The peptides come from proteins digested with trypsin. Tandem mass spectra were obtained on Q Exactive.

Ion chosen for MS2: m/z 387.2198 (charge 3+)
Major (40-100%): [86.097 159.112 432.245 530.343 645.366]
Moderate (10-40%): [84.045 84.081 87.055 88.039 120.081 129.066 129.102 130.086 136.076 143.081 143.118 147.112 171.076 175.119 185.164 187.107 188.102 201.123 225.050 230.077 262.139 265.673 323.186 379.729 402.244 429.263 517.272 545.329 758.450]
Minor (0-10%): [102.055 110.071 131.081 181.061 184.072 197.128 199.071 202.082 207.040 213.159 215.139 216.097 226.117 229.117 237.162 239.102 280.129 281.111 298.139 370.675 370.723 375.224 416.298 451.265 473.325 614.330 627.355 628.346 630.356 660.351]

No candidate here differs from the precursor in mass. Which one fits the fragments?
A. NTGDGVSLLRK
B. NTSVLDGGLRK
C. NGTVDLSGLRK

B, sequence NTSVLDGGLRK.

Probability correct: 99%
Peak annotations:
| m/z | ion |
|---|---|
| 147.112 | y1+ |
| 416.298 | y3+ |
| 237.162 | y4++ |
| 530.343 | y5+ |
| 265.673 | y5++ |
| 645.366 | y6+ |
| 323.186 | y6++ |
| 758.450 | y7+ |
| 379.729 | y7++ |
| 429.263 | y8++ |
| 216.097 | b2+ |
| 129.102 | y1-H2O+ |
| 130.086 | y1-NH3+ |
| 627.355 | y6-H2O+ |
| 628.346 | y6-NH3+ |
| 370.723 | y7-H2O++ |
| 199.071 | b2-NH3+ |
| 87.055 | a1+ |
| 188.102 | a2+ |
| 159.112 | SV-CO internal |
| 185.164 | VL-CO internal |
| 187.107 | SV internal |
| 201.123 | LD-CO internal |
| 213.159 | VL internal |
| 229.117 | LD internal |
| 230.077 | DGG internal |
| 84.081 | K-NH3 immonium |
| 86.097 | L/I immonium |
| 88.039 | D immonium |